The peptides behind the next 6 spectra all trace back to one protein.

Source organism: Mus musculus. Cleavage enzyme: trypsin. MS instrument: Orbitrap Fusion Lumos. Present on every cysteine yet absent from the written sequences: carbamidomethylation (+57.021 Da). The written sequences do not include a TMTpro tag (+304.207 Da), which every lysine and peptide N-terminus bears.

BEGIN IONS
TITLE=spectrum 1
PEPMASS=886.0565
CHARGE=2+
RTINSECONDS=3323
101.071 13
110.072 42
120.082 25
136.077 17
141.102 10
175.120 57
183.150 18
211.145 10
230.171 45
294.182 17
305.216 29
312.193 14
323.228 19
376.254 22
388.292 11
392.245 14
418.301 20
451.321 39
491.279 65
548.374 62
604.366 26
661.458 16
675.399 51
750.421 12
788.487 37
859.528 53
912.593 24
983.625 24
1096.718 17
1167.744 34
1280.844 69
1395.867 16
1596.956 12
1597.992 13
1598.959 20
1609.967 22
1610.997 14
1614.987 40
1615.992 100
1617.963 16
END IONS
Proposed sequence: ADIAIAPLTITLVR - 0.99
Fragment assignments: [(175.120, "y1"), (183.150, "internal-PL-CO"), (211.145, "internal-PL"), (294.182, "internal-PLT-H2O"), (305.216, "intact tag"), (312.193, "internal-PLT"), (376.254, "b1"), (491.279, "b2"), (604.366, "b3"), (675.399, "b4"), (788.487, "b5"), (859.528, "b6"), (912.593, "y8"), (983.625, "y9"), (1096.718, "y10"), (1167.744, "y11"), (1280.844, "y12"), (1395.867, "y13")]

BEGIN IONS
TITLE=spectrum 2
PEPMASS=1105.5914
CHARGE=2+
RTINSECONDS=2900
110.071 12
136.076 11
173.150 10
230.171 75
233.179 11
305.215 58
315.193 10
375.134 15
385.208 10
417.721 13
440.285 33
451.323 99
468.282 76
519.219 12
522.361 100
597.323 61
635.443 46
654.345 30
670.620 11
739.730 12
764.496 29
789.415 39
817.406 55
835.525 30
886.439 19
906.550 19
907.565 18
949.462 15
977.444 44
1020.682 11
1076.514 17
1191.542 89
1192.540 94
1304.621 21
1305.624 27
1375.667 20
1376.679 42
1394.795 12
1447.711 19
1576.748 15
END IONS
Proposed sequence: YEGYCVDLAAEIAK - 0.99
Fragment assignments: [(136.076, "immonium Y"), (305.215, "intact tag"), (375.134, "internal-CVD"), (385.208, "internal-LAAE"), (440.285, "a1"), (451.323, "y1"), (468.282, "b1"), (522.361, "y2"), (597.323, "b2"), (635.443, "y3"), (654.345, "b3"), (764.496, "y4"), (789.415, "a4"), (817.406, "b4"), (835.525, "y5"), (906.550, "y6"), (977.444, "b5"), (1076.514, "b6"), (1191.542, "b7"), (1192.540, "b7 13C"), (1304.621, "b8"), (1305.624, "b8 13C"), (1375.667, "b9")]

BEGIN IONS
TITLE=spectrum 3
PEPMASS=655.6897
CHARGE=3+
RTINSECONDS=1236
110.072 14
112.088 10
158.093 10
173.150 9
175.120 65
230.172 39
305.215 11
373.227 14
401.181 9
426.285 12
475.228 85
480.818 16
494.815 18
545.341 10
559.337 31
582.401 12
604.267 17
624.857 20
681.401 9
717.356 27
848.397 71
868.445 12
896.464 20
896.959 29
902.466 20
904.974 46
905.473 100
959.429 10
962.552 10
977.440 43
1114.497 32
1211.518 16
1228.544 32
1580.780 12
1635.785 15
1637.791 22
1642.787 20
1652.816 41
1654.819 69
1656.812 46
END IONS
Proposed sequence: KNHEMLEGNER - 0.99
Fragment assignments: [(110.072, "immonium H"), (112.088, "immonium R-NH3"), (158.093, "y1-NH3"), (175.120, "y1"), (305.215, "intact tag"), (401.181, "y3-NH3"), (426.285, "b2(2+)"), (475.228, "y4"), (494.815, "b3(2+)"), (559.337, "b4(2+)"), (604.267, "y5"), (624.857, "b5(2+)"), (681.401, "b6(2+)"), (717.356, "y6"), (848.397, "y7"), (959.429, "y8-H2O"), (977.440, "y8"), (1114.497, "y9"), (1211.518, "y10-NH3"), (1228.544, "y10")]

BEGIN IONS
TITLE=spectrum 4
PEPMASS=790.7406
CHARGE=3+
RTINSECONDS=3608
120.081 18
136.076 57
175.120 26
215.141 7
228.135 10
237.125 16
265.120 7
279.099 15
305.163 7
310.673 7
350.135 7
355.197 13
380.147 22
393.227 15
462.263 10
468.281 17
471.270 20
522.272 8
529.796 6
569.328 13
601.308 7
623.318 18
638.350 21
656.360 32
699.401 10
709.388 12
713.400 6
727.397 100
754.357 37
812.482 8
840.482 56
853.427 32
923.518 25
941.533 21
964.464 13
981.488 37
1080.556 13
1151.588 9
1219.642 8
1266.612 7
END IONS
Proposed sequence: YTSALTYDAVQVMTEAFR - 0.99
Fragment assignments: [(120.081, "immonium F"), (136.076, "immonium Y"), (175.120, "y1"), (215.141, "internal-LT"), (228.135, "internal-VQ"), (237.125, "internal-TY-CO"), (265.120, "internal-TY"), (279.099, "internal-YD"), (305.163, "y2-NH3"), (350.135, "internal-YDA"), (380.147, "internal-TYD"), (393.227, "y3"), (468.281, "b1"), (522.272, "y4"), (569.328, "b2"), (623.318, "y5"), (638.350, "b3-H2O"), (656.360, "b3"), (699.401, "a4"), (709.388, "b4-H2O"), (727.397, "b4"), (754.357, "y6"), (812.482, "a5"), (840.482, "b5"), (853.427, "y7"), (923.518, "b6-H2O"), (941.533, "b6"), (964.464, "y8-NH3"), (981.488, "y8"), (1080.556, "y9"), (1151.588, "y10"), (1266.612, "y11")]

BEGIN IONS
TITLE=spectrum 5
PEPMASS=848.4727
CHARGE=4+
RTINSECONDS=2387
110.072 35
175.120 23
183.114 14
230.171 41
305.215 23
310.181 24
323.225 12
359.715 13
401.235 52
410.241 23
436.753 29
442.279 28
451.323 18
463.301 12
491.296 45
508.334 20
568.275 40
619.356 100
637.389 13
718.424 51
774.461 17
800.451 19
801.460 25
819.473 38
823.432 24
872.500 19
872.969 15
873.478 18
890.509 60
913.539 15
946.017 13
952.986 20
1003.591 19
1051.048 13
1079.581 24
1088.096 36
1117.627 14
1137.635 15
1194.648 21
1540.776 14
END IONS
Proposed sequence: WQVTAINVGNINNDKKDETYR - 0.99
Fragment assignments: [(175.120, "y1"), (305.215, "intact tag"), (463.301, "a1"), (491.296, "b1"), (568.275, "y4"), (619.356, "b2"), (718.424, "b3"), (774.461, "y7(2+)"), (801.460, "b4-H2O"), (819.473, "b4"), (872.500, "b5-H2O"), (873.478, "b5-NH3"), (890.509, "b5"), (946.017, "y10(2+)"), (1003.591, "b6"), (1079.581, "y13-NH3(2+)"), (1088.096, "y13(2+)"), (1137.635, "y14(2+)"), (1194.648, "y15(2+)")]

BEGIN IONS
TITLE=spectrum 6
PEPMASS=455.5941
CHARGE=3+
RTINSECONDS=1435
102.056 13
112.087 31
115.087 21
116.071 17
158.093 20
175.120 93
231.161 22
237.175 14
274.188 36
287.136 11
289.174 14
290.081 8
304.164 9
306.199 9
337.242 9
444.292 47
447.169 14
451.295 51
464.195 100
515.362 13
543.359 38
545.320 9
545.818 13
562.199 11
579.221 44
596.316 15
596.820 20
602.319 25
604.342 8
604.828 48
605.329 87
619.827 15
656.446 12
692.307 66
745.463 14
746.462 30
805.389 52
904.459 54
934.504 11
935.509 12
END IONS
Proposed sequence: RVILDCER - 0.99
Fragment assignments: [(102.056, "immonium E"), (112.087, "immonium R-NH3"), (158.093, "y1-NH3"), (175.120, "y1"), (231.161, "b1(2+)"), (287.136, "y2-NH3"), (290.081, "internal-CE"), (304.164, "y2"), (337.242, "b3(2+)"), (447.169, "y3-NH3"), (451.295, "b5(2+)"), (464.195, "y3"), (543.359, "b2-NH3"), (562.199, "y4-NH3"), (579.221, "y4"), (656.446, "b3-NH3"), (692.307, "y5"), (805.389, "y6"), (904.459, "y7")]

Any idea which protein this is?
Glutamate receptor 2 (Gria2, P23819).

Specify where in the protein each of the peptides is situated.
WQVTAINVGNINNDKKDETYR (173-193), RVILDCER (206-213), YTSALTYDAVQVMTEAFR (295-312), KNHEMLEGNER (431-441), YEGYCVDLAAEIAK (442-455), ADIAIAPLTITLVR (493-506).

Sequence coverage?
86 of 883 residues, which is 10%.